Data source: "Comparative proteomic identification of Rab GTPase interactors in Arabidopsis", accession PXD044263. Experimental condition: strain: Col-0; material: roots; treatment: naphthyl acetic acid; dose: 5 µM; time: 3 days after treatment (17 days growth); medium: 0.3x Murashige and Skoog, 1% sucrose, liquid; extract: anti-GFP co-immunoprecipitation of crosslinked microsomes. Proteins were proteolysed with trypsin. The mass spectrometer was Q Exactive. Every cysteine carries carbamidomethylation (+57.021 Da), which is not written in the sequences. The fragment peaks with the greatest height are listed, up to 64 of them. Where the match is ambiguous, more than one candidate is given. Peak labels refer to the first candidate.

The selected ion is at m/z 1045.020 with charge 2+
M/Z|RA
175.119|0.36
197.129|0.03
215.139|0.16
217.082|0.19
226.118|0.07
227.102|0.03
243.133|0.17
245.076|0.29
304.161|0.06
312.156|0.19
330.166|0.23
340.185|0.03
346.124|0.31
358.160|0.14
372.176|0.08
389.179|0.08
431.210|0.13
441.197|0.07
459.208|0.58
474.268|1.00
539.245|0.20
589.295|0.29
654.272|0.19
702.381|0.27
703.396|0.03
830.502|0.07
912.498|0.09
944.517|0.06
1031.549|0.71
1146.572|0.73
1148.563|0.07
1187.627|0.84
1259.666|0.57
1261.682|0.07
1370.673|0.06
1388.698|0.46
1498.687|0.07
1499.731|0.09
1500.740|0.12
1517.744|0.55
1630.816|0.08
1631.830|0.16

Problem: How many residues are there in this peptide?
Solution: 18 residues long.

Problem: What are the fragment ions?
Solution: y1 (175.119), y2 (304.161), y4 (474.268), y5 (589.295), y6 (702.381), y8 (944.517), y9 (1031.549), y10 (1146.572), y11 (1259.666), y12 (1388.698), y13 (1517.744), y14 (1630.816), b2 (215.139), b3 (330.166), b4 (459.208), b13 (1500.740), y13-H2O (1499.731), b2-H2O (197.129), b3-H2O (312.156), b4-H2O (441.197), a4 (431.210), TD internal (217.082), EL internal (243.133), DE internal (245.076), TDE internal (346.124), DEL internal (358.160), ELE internal (372.176)

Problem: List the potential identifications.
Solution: LTDELEELDSNKLDAVER (confidence 0.99)

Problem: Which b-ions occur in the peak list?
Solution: b2, b3, b4 and b13.